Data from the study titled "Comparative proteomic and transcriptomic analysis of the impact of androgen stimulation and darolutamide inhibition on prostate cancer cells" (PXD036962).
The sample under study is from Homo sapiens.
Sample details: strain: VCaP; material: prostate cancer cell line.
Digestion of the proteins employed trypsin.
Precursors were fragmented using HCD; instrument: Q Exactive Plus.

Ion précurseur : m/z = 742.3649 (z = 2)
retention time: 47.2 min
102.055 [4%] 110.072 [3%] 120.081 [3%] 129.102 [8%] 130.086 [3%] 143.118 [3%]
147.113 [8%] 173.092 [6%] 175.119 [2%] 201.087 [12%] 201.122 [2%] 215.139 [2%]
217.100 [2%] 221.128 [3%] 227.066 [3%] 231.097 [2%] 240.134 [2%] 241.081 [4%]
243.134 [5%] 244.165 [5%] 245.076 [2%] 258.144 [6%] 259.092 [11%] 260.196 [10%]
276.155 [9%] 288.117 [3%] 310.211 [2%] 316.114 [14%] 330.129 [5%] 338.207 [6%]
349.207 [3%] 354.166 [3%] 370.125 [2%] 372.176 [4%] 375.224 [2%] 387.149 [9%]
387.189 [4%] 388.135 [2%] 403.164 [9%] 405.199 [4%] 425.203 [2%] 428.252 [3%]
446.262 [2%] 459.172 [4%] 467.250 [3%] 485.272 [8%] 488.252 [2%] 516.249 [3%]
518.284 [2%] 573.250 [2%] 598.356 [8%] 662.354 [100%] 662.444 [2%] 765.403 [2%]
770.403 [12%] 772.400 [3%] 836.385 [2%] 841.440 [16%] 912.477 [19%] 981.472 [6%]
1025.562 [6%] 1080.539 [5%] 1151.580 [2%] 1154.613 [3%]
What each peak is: [(102.055, "imm. E"), (129.102, "y1-H2O"), (130.086, "y1-NH3"), (147.113, "y1"), (173.092, "a2"), (201.087, "b2"), (244.165, "y2"), (330.129, "b3"), (354.166, "int EEL-H2O"), (370.125, "int EEE-H2O"), (372.176, "int EEL"), (388.135, "int EEE"), (428.252, "y4"), (459.172, "b4"), (485.272, "y5"), (598.356, "y6"), (770.403, "y8"), (841.440, "y9"), (912.477, "y10"), (1025.562, "y11"), (1154.613, "y12")]
Putative IDs:
- AEEELAAGDLGPSPK, probability 0.99
Modifications: none | Formula: C63H102N16O25 | Precursor mass error: -3.3 ppm | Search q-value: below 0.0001 | Protein: Alpha-protein kinase 3 (ALPK3, Q96L96) | Location: 1229-1243 | Protein's organism: Homo sapiens